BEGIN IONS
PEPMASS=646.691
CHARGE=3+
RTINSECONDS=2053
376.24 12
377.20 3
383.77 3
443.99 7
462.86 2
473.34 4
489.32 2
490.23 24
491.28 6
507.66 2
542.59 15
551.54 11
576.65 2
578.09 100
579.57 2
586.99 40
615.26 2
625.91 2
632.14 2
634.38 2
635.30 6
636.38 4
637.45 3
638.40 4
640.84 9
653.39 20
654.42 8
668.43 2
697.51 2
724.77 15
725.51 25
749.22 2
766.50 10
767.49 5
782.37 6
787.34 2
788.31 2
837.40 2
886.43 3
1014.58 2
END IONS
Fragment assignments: [(376.24, "y1"), (377.20, "y1+i"), (383.77, "y4^2"), (462.86, "y6^2"), (473.34, "y2-17"), (490.23, "y2"), (491.28, "y2+i"), (507.66, "b7^2"), (551.54, "b8^2"), (578.09, "b9-18^2"), (586.99, "b9^2"), (635.30, "y3-18"), (653.39, "y3"), (654.42, "y3+i"), (724.77, "b11^2"), (766.50, "y4"), (767.49, "y4+i"), (787.34, "b5"), (886.43, "b6"), (1014.58, "b7")]
Call: [+229.1629]-ADLEEVQSALYNK[+229.1629] (confident, 99%)
Modified residues: a TMT 6/10/11-plex tag on the N-terminus and a TMT 6/10/11-plex tag on K13
Chemical formula: C80[13C]8H142N18[15N]2O28
Matched intensity: 74%
Bond coverage: 8 of 12
Protein: Kinesin-like protein KIF15 (KIF15, Q9NS87)
Species: Homo sapiens
Measured neutral mass: 1937.051 Da
Stretches of unproven order: A1-E5

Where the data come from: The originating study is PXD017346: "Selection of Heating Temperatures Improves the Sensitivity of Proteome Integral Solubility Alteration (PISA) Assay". Sample organism: Homo sapiens. Conditions of this sample: material: cell line lysate. Proteins were proteolysed with trypsin. Instrument used: Orbitrap Fusion. Fragmentation used: CID. Fragment tolerance: 0.5 m/z.